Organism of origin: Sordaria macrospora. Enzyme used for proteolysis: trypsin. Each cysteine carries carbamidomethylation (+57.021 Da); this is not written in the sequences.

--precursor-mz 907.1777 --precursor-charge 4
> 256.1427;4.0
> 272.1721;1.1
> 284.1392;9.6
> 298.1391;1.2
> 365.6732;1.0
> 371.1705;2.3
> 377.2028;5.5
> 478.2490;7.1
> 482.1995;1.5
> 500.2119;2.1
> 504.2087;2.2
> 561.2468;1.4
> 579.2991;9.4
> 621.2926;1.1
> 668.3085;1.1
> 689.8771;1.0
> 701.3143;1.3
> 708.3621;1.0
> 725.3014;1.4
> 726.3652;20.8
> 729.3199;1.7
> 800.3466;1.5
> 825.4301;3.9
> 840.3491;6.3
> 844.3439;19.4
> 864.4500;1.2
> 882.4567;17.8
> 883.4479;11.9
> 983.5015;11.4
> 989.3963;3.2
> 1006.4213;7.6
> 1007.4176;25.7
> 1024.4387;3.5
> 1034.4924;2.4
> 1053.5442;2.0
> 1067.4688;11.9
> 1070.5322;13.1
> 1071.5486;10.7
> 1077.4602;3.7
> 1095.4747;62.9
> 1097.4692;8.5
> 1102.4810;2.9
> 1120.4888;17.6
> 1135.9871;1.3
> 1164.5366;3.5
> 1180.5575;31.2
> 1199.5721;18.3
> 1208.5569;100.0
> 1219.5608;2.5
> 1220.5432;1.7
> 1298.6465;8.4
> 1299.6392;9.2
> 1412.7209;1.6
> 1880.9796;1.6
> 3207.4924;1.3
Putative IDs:
1) [+27.9949]-FYTERDPSAIPWSETGADYIVESTGVFTTTEK, 40%
Interpreted peaks: 377.2028 = y3, 478.2490 = y4, 579.2991 = y5, 726.3652 = y6, 825.4301 = y7, 882.4567 = y8, 983.5015 = y9, 1070.5322 = y10, 1199.5721 = y11, 1298.6465 = y12, 840.3491 = b6, 1024.4387 = b8, 1095.4747 = b9, 1208.5569 = b10, 1164.5366 = b20 2+, 708.3621 = y6-H2O, 864.4500 = y8-H2O, 1006.4213 = b8-H2O, 1007.4176 = b8-NH3, 504.2087 = b8-NH3 2+, 1077.4602 = b9-H2O, 1180.5575 = a10, 256.1427 = internal PW-CO, 284.1392 = internal PW, 371.1705 = internal PWS, 500.2119 = internal PWSE, 1299.6392 = y12 isotope